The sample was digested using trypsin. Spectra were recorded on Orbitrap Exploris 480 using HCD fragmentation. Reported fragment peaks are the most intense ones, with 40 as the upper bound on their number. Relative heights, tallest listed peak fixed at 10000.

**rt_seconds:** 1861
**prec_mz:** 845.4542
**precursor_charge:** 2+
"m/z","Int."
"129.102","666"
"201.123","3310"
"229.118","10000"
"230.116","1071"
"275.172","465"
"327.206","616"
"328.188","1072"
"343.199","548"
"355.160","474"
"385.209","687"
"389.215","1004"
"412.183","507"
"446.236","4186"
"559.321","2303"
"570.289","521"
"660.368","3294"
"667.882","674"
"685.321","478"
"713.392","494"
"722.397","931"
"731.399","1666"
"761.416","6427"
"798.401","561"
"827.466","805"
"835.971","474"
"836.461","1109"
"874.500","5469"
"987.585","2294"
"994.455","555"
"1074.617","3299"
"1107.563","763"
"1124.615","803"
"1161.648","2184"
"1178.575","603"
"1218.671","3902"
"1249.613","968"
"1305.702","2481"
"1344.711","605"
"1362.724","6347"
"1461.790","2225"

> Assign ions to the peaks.
229.118 (b2), 761.416 (y7), 1362.724 (y14), 874.500 (y8), 446.236 (y4), 1218.671 (y12), 201.123 (a2), 1074.617 (y10), 660.368 (y6), 1305.702 (y13), 559.321 (y5), 987.585 (y9), 1461.790 (y15), 1161.648 (y11), 731.399 (y15²⁺), 328.188 (b3), 389.215 (y3), 722.397 (y15-H2O²⁺), 385.209 (b4), 129.102 (y1-H2O), 1344.711 (y14-H2O), 798.401 (b9-H2O), 685.321 (b8-H2O), 275.172 (y2)

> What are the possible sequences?
VEVGSGSSLLTTLGNQK (very strong, 99%)

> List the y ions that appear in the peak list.
y2, y3, y4, y5, y6, y7, y8, y9, y10, y11, y12, y13, y14 and y15.

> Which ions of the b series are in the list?
b2, b3 and b4.

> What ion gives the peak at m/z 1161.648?
Ion: y11. m/z: 1161.648. Corresponds to the last 11 residues (SSLLTTLGNQK), charge 1+.